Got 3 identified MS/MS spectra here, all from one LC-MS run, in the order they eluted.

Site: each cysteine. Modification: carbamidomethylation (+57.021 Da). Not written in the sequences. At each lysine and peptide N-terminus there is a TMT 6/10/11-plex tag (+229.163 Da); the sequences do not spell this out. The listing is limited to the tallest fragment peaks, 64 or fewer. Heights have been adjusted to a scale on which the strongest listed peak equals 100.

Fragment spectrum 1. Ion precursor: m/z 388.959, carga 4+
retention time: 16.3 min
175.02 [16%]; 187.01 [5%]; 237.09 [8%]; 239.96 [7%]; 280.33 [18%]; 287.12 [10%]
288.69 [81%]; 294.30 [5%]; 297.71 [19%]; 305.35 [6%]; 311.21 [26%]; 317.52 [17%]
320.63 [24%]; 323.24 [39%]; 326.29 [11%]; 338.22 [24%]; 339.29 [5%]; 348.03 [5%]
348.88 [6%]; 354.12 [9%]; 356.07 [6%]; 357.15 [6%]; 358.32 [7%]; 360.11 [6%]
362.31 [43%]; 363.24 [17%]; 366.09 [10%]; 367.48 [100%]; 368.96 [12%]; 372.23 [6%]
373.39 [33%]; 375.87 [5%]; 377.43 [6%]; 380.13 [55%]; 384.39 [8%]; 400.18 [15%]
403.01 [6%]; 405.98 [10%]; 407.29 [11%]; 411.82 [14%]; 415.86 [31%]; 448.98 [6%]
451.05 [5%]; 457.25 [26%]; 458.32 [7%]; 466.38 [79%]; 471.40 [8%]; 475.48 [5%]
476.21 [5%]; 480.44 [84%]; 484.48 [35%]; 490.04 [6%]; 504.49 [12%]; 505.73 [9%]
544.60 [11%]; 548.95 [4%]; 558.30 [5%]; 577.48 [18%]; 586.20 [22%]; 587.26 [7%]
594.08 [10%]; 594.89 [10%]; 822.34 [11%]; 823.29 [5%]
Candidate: GLGEHVHQQYR (prob. 99%)
Labelled peaks: 175.02 -> y1, 287.12 -> b1, 297.71 -> y4^2, 320.63 -> b7^3, 323.24 -> y7^3, 338.22 -> y2, 362.31 -> b5^2, 366.09 -> y5^2, 372.23 -> a2, 400.18 -> b2, 405.98 -> b9^3, 411.82 -> b6^2, 415.86 -> y6^2, 457.25 -> b3, 458.32 -> b3 iso1, 466.38 -> y3, 471.40 -> b7-18^2, 480.44 -> b7^2, 484.48 -> y7^2, 544.60 -> b8^2, 548.95 -> y8^2, 577.48 -> y9^2, 586.20 -> b4, 587.26 -> b4 iso1, 594.08 -> y4, 822.34 -> b6, 823.29 -> b6 iso1

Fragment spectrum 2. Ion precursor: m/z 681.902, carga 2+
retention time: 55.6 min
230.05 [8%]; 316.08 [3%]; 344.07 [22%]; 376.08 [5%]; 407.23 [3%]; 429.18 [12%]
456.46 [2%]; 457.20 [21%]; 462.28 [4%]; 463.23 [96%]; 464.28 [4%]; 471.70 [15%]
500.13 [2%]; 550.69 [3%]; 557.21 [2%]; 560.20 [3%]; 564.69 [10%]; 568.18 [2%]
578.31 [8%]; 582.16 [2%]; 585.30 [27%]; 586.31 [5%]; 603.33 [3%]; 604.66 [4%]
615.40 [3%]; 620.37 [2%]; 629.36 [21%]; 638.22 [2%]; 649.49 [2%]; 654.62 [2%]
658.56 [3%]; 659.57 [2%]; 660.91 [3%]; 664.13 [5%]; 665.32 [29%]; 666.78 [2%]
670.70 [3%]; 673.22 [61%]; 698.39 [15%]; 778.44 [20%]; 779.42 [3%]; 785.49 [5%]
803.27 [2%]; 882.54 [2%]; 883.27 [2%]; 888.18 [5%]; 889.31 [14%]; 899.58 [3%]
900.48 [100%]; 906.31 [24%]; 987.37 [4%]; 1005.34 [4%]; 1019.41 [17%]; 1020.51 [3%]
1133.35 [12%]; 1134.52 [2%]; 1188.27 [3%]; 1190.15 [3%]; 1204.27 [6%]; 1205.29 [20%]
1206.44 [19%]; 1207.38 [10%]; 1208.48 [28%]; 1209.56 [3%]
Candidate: NIQLSDSK (prob. 99%)
Labelled peaks: 316.08 -> a1, 344.07 -> b1, 376.08 -> y1, 429.18 -> a2, 457.20 -> b2, 463.23 -> y2, 464.28 -> y2 iso1, 557.21 -> a3, 560.20 -> y3-18, 568.18 -> b3-17, 578.31 -> y3, 585.30 -> b3, 586.31 -> b3 iso1, 665.32 -> y4, 673.22 -> prec-18^2, 698.39 -> b4, 778.44 -> y5, 779.42 -> y5 iso1, 785.49 -> b5, 900.48 -> b6, 906.31 -> y6, 987.37 -> b7, 1019.41 -> y7, 1020.51 -> y7 iso1

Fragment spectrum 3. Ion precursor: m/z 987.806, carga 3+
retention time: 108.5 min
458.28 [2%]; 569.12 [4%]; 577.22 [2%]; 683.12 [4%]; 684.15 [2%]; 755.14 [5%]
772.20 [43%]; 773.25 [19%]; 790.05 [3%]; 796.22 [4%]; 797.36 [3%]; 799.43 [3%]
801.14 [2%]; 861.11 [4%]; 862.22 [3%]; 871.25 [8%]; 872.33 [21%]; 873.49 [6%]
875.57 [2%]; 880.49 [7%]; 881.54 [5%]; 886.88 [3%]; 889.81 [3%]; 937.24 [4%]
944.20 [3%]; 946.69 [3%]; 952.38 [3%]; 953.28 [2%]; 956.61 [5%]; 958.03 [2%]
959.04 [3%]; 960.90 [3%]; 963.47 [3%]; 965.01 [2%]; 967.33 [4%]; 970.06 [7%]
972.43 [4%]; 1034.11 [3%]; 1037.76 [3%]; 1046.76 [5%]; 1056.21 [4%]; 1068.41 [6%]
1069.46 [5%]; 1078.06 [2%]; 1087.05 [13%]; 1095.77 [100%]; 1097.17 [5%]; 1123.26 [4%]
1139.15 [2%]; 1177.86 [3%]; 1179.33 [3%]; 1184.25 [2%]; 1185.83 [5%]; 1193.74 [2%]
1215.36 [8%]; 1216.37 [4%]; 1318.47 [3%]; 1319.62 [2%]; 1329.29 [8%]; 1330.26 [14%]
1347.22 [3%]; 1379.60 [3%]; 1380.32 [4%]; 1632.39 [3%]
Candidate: DINDNAPVFNPSTYQGQVPENEVNA (prob. 90%)
Labelled peaks: 458.28 -> b2, 755.14 -> y7-17, 772.20 -> y7, 773.25 -> y7 iso1, 871.25 -> y8, 872.33 -> b6, 873.49 -> b6 iso1, 952.38 -> b7-17, 1068.41 -> b8, 1069.46 -> b8 iso1, 1095.77 -> b18^2, 1215.36 -> b9, 1216.37 -> b9 iso1, 1330.26 -> b22^2, 1379.60 -> b23^2

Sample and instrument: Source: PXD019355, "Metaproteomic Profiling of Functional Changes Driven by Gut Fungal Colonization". The material is from Mus musculus. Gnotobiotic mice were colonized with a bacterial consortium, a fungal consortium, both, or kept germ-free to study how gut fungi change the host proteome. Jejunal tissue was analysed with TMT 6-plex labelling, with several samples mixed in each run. Experimental condition: material: jejunal tissue. The digest was prepared with trypsin. The spectra come from Orbitrap Fusion Lumos, and fragmentation was by CID. Fragment tolerance: 0.5 m/z.